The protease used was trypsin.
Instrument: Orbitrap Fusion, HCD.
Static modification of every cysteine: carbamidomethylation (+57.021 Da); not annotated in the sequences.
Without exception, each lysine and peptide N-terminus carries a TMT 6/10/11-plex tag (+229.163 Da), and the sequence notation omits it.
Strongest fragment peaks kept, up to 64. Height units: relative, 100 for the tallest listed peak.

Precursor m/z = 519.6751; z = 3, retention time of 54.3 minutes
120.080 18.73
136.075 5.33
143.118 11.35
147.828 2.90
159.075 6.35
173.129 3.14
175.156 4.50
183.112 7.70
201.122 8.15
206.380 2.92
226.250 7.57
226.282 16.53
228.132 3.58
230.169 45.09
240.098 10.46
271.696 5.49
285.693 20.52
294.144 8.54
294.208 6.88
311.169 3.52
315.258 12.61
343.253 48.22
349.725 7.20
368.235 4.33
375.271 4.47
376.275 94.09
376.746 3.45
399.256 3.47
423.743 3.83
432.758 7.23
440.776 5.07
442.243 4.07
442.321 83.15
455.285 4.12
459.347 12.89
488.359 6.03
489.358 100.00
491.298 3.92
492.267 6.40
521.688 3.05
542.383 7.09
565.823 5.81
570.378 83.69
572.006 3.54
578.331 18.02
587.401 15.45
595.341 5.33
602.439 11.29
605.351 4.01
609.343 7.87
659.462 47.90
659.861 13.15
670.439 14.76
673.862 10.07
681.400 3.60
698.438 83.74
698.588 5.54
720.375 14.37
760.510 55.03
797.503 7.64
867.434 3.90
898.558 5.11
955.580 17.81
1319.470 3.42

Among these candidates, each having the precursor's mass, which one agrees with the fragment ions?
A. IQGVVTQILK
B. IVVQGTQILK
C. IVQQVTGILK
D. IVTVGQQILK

Chosen: C (IVQQVTGILK). A count of matched b and y ions gives 5 for A, 6 for B, 12 for C and 6 for D.

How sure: secure, 99%
Peak identities:
  159.075 int TG
  173.129 int VT-CO
  183.112 int VT-H2O
  201.122 int VT
  228.132 int VQ
  230.169 tag ion
  315.258 a1
  343.253 b1
  376.275 y1
  442.321 b2
  489.358 y2
  542.383 a3
  570.378 b3
  602.439 y3
  659.462 y4
  670.439 a4
  698.438 b4
  760.510 y5
  797.503 b5
  898.558 b6
  955.580 b7